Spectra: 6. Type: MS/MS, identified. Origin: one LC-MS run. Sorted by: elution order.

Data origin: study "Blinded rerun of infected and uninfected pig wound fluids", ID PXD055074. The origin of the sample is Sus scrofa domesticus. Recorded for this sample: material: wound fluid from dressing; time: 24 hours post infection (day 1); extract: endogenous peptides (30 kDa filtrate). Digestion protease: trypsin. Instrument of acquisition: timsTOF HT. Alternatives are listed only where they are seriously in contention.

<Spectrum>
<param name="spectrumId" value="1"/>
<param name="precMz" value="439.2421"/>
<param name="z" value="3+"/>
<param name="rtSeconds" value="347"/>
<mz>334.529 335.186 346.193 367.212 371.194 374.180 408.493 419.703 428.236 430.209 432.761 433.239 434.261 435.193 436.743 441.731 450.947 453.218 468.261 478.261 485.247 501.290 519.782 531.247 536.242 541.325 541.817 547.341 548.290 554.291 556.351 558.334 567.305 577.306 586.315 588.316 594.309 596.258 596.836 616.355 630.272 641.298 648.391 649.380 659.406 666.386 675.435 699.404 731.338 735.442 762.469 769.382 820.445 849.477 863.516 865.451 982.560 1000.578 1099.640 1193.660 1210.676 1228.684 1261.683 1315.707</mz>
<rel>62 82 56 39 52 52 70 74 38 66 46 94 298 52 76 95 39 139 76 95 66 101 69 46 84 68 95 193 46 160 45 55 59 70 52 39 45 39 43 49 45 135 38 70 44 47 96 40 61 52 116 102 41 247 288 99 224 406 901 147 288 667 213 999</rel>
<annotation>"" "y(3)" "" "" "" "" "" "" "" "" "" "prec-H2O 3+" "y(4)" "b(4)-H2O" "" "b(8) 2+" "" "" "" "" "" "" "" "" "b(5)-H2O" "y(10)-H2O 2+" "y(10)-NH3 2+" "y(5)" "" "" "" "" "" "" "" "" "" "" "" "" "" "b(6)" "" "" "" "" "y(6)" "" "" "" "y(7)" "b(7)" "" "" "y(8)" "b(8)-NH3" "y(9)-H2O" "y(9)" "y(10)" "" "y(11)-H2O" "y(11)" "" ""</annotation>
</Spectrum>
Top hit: SEVHTSKLVTSK [firm]

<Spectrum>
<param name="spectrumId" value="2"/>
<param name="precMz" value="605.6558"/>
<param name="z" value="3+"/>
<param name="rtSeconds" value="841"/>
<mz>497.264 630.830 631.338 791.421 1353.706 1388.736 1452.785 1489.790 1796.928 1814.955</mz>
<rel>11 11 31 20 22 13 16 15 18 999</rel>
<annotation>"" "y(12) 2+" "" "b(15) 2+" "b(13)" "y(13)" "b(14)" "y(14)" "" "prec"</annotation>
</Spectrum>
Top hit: [-17.0265]-QTITKTINREGGAVESK [good]

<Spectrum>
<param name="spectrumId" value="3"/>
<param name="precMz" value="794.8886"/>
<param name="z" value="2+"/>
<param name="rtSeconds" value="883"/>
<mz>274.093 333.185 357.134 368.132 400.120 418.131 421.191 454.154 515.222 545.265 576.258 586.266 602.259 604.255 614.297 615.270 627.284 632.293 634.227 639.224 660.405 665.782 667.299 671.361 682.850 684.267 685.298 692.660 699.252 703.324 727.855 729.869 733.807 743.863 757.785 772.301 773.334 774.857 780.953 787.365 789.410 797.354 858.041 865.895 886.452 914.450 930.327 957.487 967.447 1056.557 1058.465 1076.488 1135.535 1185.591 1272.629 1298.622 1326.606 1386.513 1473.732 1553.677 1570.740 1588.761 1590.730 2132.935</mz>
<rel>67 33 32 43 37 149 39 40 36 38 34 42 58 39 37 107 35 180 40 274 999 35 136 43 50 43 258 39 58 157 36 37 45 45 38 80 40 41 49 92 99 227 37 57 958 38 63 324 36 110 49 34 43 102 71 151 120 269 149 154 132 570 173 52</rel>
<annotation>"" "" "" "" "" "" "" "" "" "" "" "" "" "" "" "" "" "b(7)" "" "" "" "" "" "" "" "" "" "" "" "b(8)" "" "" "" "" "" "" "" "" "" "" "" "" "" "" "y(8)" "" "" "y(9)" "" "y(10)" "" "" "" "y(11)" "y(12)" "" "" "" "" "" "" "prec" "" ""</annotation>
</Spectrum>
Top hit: SAASSEVAPPETDISK [good]

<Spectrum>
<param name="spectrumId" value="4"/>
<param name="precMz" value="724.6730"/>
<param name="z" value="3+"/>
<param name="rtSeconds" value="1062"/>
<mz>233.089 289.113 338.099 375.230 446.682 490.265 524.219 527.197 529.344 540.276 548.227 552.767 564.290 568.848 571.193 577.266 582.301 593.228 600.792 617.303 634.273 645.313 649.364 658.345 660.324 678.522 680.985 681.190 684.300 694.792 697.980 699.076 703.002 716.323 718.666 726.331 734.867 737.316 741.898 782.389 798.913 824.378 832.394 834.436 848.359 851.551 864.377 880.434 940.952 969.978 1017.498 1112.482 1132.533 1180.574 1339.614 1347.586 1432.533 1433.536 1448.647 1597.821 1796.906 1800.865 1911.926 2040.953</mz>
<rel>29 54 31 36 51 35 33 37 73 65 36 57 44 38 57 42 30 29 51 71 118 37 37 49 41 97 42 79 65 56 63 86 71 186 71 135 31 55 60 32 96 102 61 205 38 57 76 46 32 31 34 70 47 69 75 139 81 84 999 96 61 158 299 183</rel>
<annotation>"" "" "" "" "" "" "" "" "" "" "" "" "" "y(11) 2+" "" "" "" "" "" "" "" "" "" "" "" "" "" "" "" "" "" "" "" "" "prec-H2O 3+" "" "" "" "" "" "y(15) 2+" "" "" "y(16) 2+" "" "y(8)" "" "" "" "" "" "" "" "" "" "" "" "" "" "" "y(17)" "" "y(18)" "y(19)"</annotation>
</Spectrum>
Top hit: MEDEADSEEGLDLKGGHVIK [good]

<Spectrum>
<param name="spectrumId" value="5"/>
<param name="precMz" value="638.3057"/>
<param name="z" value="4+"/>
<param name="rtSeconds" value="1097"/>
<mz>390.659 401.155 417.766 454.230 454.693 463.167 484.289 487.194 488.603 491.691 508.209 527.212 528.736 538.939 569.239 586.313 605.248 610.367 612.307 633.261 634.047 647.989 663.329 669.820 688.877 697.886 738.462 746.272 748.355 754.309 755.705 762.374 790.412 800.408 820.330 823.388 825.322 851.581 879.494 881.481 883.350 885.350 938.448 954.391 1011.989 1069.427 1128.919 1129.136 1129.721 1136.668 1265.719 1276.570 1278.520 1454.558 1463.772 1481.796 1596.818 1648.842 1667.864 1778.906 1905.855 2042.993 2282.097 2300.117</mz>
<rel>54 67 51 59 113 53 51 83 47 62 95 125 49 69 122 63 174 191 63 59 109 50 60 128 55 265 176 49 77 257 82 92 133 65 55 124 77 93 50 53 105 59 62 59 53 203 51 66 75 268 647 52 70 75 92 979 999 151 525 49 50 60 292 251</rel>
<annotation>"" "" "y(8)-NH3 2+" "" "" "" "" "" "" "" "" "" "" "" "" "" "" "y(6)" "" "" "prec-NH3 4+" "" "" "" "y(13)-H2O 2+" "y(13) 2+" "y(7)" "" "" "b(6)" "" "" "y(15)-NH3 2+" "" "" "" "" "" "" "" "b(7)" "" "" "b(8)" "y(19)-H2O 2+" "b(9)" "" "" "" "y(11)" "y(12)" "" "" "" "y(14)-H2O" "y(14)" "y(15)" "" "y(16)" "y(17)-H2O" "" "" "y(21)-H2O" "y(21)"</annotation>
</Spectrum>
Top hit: SYKMEDEADSEEGLDLKGGHVIK [good]

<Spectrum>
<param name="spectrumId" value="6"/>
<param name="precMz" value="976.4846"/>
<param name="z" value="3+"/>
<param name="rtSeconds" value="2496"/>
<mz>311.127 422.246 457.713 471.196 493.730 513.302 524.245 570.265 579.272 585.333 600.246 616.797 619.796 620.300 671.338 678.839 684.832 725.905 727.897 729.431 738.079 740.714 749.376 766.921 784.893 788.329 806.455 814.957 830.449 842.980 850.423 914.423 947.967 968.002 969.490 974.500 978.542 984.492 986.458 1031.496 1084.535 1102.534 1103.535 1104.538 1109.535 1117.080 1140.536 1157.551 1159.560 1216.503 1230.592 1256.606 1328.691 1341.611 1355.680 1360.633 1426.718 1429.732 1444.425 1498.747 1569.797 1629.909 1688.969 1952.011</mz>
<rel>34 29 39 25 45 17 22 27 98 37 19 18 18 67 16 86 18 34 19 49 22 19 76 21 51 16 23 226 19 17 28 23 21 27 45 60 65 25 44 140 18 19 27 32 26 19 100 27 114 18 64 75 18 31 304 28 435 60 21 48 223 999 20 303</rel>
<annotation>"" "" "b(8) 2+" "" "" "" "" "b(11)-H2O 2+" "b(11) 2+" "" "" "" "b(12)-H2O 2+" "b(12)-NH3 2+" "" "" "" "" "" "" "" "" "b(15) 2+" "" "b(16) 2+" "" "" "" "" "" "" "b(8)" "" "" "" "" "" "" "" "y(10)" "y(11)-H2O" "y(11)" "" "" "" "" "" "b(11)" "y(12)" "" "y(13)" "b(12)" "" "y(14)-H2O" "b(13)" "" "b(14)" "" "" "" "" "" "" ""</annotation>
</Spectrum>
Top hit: [+42.0106]-SAEREVAEAATVVAAAEAGAGEDASSQLPK [good]